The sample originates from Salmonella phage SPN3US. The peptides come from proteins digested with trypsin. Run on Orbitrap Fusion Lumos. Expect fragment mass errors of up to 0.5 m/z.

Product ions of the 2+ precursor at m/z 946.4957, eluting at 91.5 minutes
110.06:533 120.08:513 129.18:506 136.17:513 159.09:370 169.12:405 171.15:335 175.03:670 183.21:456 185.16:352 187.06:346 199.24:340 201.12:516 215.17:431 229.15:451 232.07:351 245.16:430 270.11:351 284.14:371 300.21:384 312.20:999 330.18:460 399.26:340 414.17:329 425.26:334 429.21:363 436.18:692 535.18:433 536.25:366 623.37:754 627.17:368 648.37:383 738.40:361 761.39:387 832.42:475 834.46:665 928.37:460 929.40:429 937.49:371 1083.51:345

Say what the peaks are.
110.06 [immonium H]; 120.08 [immonium F]; 175.03 [y1]; 232.07 [y2]; 436.18 [y4]; 535.18 [y5]; 648.37 [y6]; 761.39 [y7]; 832.42 [y8]; 834.46 [y15++]; 937.49 [precursor-H2O++]; 1083.51 [y10]

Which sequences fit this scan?
[Gln->pyro-Glu]-QIPVDIC[Carbamidomethyl]NHALLVGFGR
ID confidence: 0.99

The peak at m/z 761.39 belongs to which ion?
That peak, m/z 761.39, is y7: the last 7 residues (LLVGFGR), charge 1+.